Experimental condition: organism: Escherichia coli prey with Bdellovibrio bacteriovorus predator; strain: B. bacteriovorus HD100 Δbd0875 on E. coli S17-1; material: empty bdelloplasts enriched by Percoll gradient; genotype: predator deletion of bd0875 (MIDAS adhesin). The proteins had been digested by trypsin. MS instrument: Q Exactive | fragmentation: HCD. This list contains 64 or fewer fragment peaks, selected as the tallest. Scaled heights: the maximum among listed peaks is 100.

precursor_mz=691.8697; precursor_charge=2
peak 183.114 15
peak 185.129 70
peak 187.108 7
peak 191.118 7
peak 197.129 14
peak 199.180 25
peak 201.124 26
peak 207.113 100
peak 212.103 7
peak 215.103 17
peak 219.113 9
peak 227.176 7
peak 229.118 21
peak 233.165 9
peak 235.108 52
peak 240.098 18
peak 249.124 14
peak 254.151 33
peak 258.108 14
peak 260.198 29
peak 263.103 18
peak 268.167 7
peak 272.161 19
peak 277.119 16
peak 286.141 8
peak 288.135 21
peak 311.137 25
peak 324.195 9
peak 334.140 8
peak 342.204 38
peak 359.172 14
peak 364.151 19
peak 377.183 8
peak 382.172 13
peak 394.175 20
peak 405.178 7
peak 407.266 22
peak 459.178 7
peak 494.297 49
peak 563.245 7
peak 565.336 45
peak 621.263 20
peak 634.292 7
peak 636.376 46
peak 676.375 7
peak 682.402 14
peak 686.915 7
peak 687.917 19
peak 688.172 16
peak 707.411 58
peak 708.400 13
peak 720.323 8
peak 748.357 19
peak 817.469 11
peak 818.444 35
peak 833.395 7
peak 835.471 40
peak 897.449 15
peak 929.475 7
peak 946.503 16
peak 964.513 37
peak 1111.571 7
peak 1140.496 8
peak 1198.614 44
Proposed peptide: AISFEQAAASFLK (high)
Modified residues: none
Formula: C64H99N15O19
Precursor error: +0.5 ppm
Cleavages seen: 10 of 12
Neutral mass: 1381.725 Da
Peptide ends: one end was not made by the enzyme
Residues the ladder does not order: A1-I2, L12-K13
Fragment ions:
peak 183.114 15 "internal IS-H2O"
peak 185.129 70 "b(2)"
peak 187.108 7 "unassigned"
peak 191.118 7 "unassigned"
peak 197.129 14 "unassigned"
peak 199.180 25 "unassigned"
peak 201.124 26 "internal IS"
peak 207.113 100 "internal SF-CO"
peak 212.103 7 "unassigned"
peak 215.103 17 "unassigned"
peak 219.113 9 "unassigned"
peak 227.176 7 "unassigned"
peak 229.118 21 "unassigned"
peak 233.165 9 "unassigned"
peak 235.108 52 "internal SF"
peak 240.098 18 "internal EQ-H2O"
peak 249.124 14 "internal FE-CO"
peak 254.151 33 "b(3)-H2O"
peak 258.108 14 "internal EQ"
peak 260.198 29 "y(2)"
peak 263.103 18 "unassigned"
peak 268.167 7 "unassigned"
peak 272.161 19 "b(3)"
peak 277.119 16 "internal FE"
peak 286.141 8 "unassigned"
peak 288.135 21 "unassigned"
peak 311.137 25 "unassigned"
peak 324.195 9 "unassigned"
peak 334.140 8 "unassigned"
peak 342.204 38 "unassigned"
peak 359.172 14 "unassigned"
peak 364.151 19 "internal SFE"
peak 377.183 8 "internal AASF"
peak 382.172 13 "unassigned"
peak 394.175 20 "unassigned"
peak 405.178 7 "internal FEQ"
peak 407.266 22 "y(3)"
peak 459.178 7 "unassigned"
peak 494.297 49 "y(4)"
peak 563.245 7 "unassigned"
peak 565.336 45 "y(5)"
peak 621.263 20 "unassigned"
peak 634.292 7 "unassigned"
peak 636.376 46 "y(6)"
peak 676.375 7 "unassigned"
peak 682.402 14 "unassigned"
peak 686.915 7 "unassigned"
peak 687.917 19 "unassigned"
peak 688.172 16 "unassigned"
peak 707.411 58 "y(7)"
peak 708.400 13 "unassigned"
peak 720.323 8 "unassigned"
peak 748.357 19 "unassigned"
peak 817.469 11 "unassigned"
peak 818.444 35 "y(8)-NH3"
peak 833.395 7 "unassigned"
peak 835.471 40 "y(8)"
peak 897.449 15 "unassigned"
peak 929.475 7 "unassigned"
peak 946.503 16 "y(9)-H2O"
peak 964.513 37 "y(9)"
peak 1111.571 7 "unassigned"
peak 1140.496 8 "unassigned"
peak 1198.614 44 "y(11)"